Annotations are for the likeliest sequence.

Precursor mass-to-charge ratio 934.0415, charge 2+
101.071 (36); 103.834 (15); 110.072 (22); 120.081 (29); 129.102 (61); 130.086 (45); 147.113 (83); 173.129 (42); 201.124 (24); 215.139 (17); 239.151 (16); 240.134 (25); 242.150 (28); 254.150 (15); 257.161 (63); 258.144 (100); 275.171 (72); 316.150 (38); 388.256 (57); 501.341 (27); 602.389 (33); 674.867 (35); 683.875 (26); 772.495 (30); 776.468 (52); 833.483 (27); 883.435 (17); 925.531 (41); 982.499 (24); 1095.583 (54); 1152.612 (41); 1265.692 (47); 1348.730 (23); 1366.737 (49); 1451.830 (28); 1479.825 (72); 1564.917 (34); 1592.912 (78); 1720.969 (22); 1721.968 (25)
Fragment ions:
ion	m/z
y1 +K	147.113
y2 +Q	275.171
y3 +L	388.256
y4 +L	501.341
y5 +T	602.389
y7 +GL	772.495
y13(2+)	776.468
b2 +SL	201.124
b3 +D	316.150
b7	883.435
b8 +V	982.499
b9 +L	1095.583
b10 +G	1152.612
b11 +L	1265.692
b12 +T	1366.737
b12(2+)	683.875
b13 +L	1479.825
b14 +L	1592.912
b15 +Q	1720.969
y1-H2O	129.102
y1-NH3	130.086
y2-H2O	257.161
y2-NH3	258.144
b12-H2O	1348.730
b12-H2O(2+)	674.867
a2	173.129
a13	1451.830
a14	1564.917
p-NH3(2+)	925.531
LT internal	215.139
LQ internal	242.150
Q immonium	101.071
F immonium	120.081
b15 iso1	1721.968
Rank 1: SLDFYTRVLGLTLLQK 99%
Molecular formula: C87H143N21O24
Error: +3.7 ppm
Intensity explained: 92%
Bond coverage: 11 of 15
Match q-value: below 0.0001
Protein match: Lactoylglutathione lyase (Glo1, Q9CPU0)
Taxon: Mus musculus
Neutral mass: 1866.068 Da

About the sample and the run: Derived from Mus musculus. Cleavage enzyme: trypsin. Instrument: Q Exactive HF; fragmentation: HCD.